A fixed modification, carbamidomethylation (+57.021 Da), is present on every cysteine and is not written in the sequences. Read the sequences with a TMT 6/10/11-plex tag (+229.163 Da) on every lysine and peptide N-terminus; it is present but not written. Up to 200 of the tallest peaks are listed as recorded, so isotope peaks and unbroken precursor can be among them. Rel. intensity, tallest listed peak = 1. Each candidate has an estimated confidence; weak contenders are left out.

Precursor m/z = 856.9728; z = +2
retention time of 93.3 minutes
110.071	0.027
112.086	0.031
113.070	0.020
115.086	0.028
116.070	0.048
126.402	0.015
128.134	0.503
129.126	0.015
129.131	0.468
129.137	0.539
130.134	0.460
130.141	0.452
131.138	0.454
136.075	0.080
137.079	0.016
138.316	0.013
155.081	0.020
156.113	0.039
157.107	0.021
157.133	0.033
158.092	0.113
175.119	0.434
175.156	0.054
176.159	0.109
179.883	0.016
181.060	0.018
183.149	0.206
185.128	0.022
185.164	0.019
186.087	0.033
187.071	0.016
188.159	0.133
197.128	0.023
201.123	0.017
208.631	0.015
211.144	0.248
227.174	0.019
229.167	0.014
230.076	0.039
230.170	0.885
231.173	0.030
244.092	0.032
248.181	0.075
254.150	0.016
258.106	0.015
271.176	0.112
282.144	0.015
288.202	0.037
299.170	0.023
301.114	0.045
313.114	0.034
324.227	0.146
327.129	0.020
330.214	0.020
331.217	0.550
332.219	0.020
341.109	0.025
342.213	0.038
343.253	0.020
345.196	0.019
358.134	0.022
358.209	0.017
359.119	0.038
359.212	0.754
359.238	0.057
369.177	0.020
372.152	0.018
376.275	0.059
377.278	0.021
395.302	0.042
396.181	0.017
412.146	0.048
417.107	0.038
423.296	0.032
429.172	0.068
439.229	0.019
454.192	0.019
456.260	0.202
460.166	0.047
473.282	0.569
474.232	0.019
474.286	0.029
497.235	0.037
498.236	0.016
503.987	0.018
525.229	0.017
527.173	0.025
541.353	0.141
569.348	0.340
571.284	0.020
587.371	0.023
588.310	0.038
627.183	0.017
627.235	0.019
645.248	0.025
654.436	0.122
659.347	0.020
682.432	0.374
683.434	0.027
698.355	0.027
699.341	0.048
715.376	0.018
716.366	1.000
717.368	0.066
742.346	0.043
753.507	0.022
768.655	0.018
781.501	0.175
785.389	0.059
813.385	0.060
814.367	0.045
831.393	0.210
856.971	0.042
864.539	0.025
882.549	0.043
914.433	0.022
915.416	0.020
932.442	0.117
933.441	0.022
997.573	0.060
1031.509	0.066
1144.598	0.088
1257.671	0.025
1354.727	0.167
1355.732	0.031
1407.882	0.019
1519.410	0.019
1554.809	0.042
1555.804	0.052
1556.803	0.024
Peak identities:
ion	m/z
y1 +R	175.119
y2 +L	288.202
y3 +A	359.238
y4 +N	473.282
y5 +D	588.310
y6 +A	659.347
y7 +G	716.366
y8 +N(deam)	831.393
y9 +T	932.442
y10 +V	1031.509
y11 +L	1144.598
y12 +L	1257.671
b1 +E	359.212
b2 +P	456.260
b3 +L	569.348
b4 +L	682.432
b5 +V	781.501
b6 +T	882.549
b7 +N(deam)	997.573
y1-H2O	157.107
y1-NH3	158.092
y2-NH3	271.176
y3-NH3	342.213
y5-NH3	571.284
y7-H2O	698.355
y7-NH3	699.341
y8-H2O	813.385
y8-NH3	814.367
y9-H2O	914.433
y9-NH3	915.416
b6-H2O	864.539
a1	331.217
a3	541.353
a4	654.436
a5	753.507
p^2	856.971
internal-AL-CO	157.133
internal-PL-CO	183.149
internal-AL	185.128
internal-NA	186.087
internal-AD	187.071
internal-VT	201.123
internal-PL	211.144
internal-LL	227.174
internal-DN	230.076
internal-N(deam)GA	244.092
internal-NAL	299.170
internal-ADN	301.114
internal-PLL	324.227
internal-GADN	358.134
internal-N(deam)GAD	359.119
internal-ADNA	372.152
internal-PLLV	423.296
Imm-R-NH3	112.086
cleaved tag	230.170
reporter	128.134
reporter	129.126
reporter	129.131
reporter	129.137
reporter	130.134
reporter	130.141
reporter	131.138
cleaved tag isotope	231.173
a1 isotope	332.219
y4 isotope	474.286
b4 isotope	683.434
y7 isotope	717.368
y9 isotope	933.441
Best hit: EPLLVTN(deam)GADNALR
Chance of being right: 0.99
Share of listed intensity explained: 84% | Cleavages seen: 13 of 13 | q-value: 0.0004 | From protein: WD repeat-containing protein 36 (WDR36, Q8NI36) | Residues: 289-302

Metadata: Sample organism: Homo sapiens. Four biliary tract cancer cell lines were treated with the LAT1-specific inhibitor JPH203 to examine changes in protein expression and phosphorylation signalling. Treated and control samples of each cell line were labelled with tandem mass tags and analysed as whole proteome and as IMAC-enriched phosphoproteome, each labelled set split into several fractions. Sample details: strain: KKU-213; material: biliary tract cancer cells; extract: whole proteome. Proteins were digested with trypsin. Instrument used: Q Exactive.